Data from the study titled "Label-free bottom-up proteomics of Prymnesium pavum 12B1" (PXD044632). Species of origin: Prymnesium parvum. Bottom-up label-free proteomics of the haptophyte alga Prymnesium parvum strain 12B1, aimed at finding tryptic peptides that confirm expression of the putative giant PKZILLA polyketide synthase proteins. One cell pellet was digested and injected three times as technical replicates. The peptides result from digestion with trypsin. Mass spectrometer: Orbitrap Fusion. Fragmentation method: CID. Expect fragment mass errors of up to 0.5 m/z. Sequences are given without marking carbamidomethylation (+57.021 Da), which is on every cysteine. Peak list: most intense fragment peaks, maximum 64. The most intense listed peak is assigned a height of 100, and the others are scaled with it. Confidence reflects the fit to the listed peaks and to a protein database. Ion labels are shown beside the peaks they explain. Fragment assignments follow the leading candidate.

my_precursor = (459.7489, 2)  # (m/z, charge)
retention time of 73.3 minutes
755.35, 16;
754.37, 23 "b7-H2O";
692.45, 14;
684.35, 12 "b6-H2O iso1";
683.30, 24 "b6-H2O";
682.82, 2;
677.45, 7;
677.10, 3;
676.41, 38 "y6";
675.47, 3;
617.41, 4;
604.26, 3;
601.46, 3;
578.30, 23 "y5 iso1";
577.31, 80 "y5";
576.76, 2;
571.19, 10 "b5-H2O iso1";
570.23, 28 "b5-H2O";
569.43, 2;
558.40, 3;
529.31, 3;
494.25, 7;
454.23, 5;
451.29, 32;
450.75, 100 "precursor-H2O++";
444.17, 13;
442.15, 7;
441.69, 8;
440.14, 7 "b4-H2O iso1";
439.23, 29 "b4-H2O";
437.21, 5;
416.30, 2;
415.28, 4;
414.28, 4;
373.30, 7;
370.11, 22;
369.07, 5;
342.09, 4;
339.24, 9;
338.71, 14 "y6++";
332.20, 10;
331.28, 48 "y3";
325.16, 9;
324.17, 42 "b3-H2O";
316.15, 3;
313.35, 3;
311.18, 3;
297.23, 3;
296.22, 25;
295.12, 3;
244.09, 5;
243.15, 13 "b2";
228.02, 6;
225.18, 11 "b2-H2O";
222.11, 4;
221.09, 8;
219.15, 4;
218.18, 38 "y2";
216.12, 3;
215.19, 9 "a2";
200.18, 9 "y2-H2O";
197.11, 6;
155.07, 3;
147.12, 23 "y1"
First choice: ELVDMLAK (99%)
Precursor mass error: -6.5 ppm | Intensity explained: 66% | Bonds covered: 5 of 7 | From protein: Pyruvate kinase (AB1Y20_006567, A0AB34IXT3) | Organism: Prymnesium parvum | Observed mass: 917.483 Da | Stretches of unproven order: E1-L2, D4-M5